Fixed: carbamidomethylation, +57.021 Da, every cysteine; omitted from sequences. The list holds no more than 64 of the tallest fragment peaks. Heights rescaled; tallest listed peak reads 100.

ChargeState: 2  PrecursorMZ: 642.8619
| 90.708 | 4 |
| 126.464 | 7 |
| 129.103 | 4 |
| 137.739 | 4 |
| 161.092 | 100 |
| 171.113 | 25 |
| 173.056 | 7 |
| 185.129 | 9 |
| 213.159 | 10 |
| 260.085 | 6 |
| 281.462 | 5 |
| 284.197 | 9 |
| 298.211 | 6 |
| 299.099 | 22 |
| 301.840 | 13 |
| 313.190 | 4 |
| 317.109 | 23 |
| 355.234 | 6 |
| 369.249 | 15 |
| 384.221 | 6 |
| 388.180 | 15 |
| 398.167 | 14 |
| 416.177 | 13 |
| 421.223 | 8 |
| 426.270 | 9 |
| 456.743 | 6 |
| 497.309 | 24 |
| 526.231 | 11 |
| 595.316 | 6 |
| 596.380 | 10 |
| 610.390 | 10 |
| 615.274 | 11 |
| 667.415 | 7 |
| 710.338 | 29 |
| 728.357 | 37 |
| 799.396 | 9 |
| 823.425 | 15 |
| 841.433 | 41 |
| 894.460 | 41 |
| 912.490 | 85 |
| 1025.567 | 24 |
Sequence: DGSGVGAALIALVAA
ID confidence: near certain
Other possibilities: none found
Mods: none
Elemental formula: C56H97N15O19
Theoretical neutral mass: 1283.7085 Da
Error: +0.6 ppm
Share of listed intensity explained: 81%
Bond coverage: 10 of 14
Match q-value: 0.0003
Protein's organism: Sordaria macrospora
Measured neutral mass: 1283.709 Da
Annotated peaks: y2 = 161.092; int. VA = 171.113; b2 = 173.056; int. AL = 185.129; int. LV = 213.159; b3 = 260.085; int. ALV = 284.197; int. ALI = 298.211; b4-H2O = 299.099; int. GAAL = 313.190; b4 = 317.109; y4-H2O = 355.234; int. AALI = 369.249; a5 = 388.180; b5-H2O = 398.167; b5 = 416.177; b7-H2O = 526.231; b8 = 615.274; b9-H2O = 710.338; b9 = 728.357; b10-H2O = 823.425; b10 = 841.433; b11-H2O = 894.460; b11 = 912.490; b12 = 1025.567

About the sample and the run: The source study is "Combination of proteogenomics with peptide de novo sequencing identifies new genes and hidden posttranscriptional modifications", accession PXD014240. Sample species: Sordaria macrospora. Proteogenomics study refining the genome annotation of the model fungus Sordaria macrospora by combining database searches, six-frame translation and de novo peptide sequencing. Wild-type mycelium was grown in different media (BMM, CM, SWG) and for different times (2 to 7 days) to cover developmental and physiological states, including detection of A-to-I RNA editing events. The sample: strain: R19027 (wild type); genotype: wild type; genome: PRJNA391581; material: mycelium; time: 7 days; medium: BMM liquid medium; method: trypsin digestion, pH 8. Protease for the digest: trypsin.